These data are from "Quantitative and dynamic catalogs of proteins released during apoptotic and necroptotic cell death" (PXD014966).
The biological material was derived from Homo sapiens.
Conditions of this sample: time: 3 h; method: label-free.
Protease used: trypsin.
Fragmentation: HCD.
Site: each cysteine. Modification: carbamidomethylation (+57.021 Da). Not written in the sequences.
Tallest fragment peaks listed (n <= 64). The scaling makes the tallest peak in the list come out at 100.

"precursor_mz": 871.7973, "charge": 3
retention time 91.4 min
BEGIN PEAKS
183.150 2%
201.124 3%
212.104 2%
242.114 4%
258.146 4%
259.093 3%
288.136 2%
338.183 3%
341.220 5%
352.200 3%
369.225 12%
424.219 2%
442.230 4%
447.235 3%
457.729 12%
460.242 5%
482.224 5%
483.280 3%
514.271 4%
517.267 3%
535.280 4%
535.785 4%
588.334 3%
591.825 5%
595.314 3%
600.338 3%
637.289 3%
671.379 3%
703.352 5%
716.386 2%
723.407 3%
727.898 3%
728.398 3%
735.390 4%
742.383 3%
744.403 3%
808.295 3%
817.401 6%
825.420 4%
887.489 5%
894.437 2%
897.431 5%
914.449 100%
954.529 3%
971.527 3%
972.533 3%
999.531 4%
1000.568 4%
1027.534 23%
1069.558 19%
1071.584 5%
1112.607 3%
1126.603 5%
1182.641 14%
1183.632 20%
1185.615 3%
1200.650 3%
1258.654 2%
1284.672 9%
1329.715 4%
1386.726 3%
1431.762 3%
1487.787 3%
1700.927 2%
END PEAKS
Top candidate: ASTSLKPPTADLFTGVLPNGYNPPR (99%)
Modified residues: none; Chemical formula: C118H185N31O36; Monoisotopic mass: 2612.3599 Da; Explained intensity: 75%; Bond coverage: 13 of 24; Protein's organism: Homo sapiens; Order not fixed by the main ion series: A1-L5, P7-A10, G20-N22, P23-R25
Labelled peaks:
- 201.124: SL internal
- 212.104: PN internal
- 242.114: b(3)-H2O
- 258.146: TGV internal
- 352.200: y(3)-NH3
- 369.225: y(3)
- 442.230: b(5)-H2O
- 457.729: y(8)++
- 460.242: b(5)
- 482.224: PPTAD internal
- 514.271: y(9)++
- 535.280: b(11)++
- 535.785: b(11)++ M+1
- 588.334: b(6)
- 591.825: b(12)++
- 595.314: PPTADL internal
- 703.352: y(6)
- 735.390: b(15)-H2O++
- 744.403: b(15)++
- 817.401: y(7)
- 897.431: y(8)-NH3
- 914.449: y(8)
- 954.529: b(10)
- 1027.534: y(9)
- 1069.558: b(11)
- 1126.603: y(10)
- 1182.641: b(12)
- 1183.632: y(11)
- 1284.672: y(12)
- 1329.715: b(13)
- 1431.762: y(13)
- 1487.787: b(15)